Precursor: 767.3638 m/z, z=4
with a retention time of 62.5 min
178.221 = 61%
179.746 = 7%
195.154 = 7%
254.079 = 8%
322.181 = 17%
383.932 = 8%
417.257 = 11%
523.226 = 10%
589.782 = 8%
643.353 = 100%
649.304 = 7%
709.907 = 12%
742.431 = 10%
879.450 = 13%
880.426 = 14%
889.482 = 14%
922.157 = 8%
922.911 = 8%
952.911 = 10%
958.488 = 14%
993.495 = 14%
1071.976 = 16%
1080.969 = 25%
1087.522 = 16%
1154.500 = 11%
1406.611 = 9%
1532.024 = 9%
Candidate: MSSEMHSLHNHLQSPWSTSFVPEK(gg)R
Assignment confidence: 60%
Next best: anything else (confidence 40%)
Assigned peaks:
mz,ion
322.18,y4++
417.26,y2+
643.35,y4+
742.43,y5+
879.45,y14-H2O++
889.48,y6+
1080.97,b19-NH3++
1154.50,b20-NH3++

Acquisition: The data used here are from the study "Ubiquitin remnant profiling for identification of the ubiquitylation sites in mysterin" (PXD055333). Species sampled: Homo sapiens. Experimental condition: strain: HEK293T; material: cells; genotype: mysterin ATPase mutant (K2426A/K2775A) overexpression; extract: K-ε-GG ubiquitin remnant peptide enrichment. Digestion enzyme: trypsin. Acquired on Orbitrap Fusion Lumos with HCD.